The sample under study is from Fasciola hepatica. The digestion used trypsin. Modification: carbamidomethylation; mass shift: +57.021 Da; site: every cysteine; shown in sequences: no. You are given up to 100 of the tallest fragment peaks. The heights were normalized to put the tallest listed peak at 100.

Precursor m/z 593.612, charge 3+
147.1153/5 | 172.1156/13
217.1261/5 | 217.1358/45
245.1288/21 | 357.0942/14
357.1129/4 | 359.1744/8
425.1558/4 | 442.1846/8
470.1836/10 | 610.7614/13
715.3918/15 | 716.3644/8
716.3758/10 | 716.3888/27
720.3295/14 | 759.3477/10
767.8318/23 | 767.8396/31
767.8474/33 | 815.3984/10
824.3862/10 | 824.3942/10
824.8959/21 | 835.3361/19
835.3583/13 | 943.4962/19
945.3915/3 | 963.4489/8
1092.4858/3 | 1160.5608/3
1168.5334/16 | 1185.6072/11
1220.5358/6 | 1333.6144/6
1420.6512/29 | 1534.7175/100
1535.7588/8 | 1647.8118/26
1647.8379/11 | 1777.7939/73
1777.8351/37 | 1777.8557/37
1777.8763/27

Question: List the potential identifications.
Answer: MLNSIEQKDGDENSAK 0.99

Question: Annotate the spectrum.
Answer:
| m/z | ion |
|---|---|
| 147.1153 | y1 |
| 217.1358 | a2 |
| 245.1288 | b2 |
| 359.1744 | b3 |
| 610.7614 | y11 2+ |
| 720.3295 | y7 |
| 759.3477 | y14-NH3 2+ |
| 767.8474 | y14 2+ |
| 815.3984 | y15-H2O 2+ |
| 824.3942 | y15 2+ |
| 835.3361 | y8 |
| 963.4489 | y9 |
| 1220.5358 | y11 |
| 1333.6144 | y12 |
| 1420.6512 | y13 |
| 1534.7175 | y14 |
| 1647.8118 | y15 |

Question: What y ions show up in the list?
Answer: y1, y7, y8, y9, y11, y12, y13, y14 and y15.

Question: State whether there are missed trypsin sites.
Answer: 1 found, after K8.

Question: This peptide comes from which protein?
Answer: 14-3-3 protein epsilon (D915_007669, A0A4E0R3U8), residues 66 to 81.

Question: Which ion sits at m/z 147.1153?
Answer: That peak, m/z 147.1153, is y1: the last residue (K), charge 1+.